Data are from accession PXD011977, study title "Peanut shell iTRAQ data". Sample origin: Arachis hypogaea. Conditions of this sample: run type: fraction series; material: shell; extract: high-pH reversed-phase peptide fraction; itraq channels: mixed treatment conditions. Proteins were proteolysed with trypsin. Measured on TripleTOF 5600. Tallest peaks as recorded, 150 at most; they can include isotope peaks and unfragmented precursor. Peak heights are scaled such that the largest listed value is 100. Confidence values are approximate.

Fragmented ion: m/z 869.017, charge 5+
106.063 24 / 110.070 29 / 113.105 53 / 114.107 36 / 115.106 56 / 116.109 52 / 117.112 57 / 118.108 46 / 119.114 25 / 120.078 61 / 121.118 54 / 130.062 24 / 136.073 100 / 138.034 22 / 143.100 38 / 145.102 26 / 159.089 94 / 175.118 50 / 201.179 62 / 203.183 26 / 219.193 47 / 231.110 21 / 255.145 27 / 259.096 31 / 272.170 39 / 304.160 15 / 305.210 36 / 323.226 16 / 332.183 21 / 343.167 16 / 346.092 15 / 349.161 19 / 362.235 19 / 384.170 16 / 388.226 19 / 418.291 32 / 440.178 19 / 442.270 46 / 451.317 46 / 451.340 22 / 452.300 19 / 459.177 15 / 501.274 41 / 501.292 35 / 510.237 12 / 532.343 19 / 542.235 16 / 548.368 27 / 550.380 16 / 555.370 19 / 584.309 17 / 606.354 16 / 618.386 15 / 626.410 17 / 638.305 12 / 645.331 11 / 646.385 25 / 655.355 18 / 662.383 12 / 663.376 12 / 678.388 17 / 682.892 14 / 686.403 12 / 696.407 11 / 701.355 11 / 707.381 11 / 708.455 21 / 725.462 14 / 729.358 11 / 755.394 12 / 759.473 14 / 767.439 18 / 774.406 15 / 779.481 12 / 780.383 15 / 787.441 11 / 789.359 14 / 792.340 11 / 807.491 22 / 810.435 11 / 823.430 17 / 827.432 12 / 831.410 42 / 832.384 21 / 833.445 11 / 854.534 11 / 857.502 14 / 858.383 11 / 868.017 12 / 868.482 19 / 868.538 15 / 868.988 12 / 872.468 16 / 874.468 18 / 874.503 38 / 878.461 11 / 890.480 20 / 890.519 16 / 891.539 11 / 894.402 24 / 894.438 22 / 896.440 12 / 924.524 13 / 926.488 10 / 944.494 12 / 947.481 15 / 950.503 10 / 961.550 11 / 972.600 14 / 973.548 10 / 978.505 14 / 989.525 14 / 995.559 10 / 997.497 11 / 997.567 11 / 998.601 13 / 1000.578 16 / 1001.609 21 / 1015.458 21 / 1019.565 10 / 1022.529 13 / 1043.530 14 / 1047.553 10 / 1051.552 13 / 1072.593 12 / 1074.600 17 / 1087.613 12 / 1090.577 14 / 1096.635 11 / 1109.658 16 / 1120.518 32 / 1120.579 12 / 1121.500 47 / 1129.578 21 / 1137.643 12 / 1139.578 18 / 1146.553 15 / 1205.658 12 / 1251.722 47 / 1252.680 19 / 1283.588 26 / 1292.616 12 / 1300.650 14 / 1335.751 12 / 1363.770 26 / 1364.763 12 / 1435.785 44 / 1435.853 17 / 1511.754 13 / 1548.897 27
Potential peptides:
- (itraq8)-HIAVGAFHNLALQEDGTLWAWGNNEYGQLGTGDTQPR [probable]
Elemental formula: C186[13C]7H286N55[15N]O59
Cleavages seen: 15 of 36
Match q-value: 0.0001
Observed mass: 4340.049 Da
Ions assigned:
- 110.070: imm H
- 113.105: reporter
- 114.107: reporter
- 115.106: reporter
- 116.109: reporter
- 117.112: reporter
- 118.108: reporter
- 119.114: reporter
- 121.118: reporter
- 136.073: imm Y
- 159.089: imm W
- 175.118: y1
- 255.145: y2-NH3
- 272.170: y2
- 305.210: whole tag
- 442.270: b1
- 501.274: y4
- 638.305: y12-NH3^2
- 682.892: b10^2
- 725.462: b4
- 831.410: y8
- 944.494: y9
- 989.525: b16^2
- 1000.578: b7
- 1129.578: y11
- 1137.643: b8
- 1292.616: y12
- 1300.650: y36^3
- 1435.785: b11
- 1548.897: b12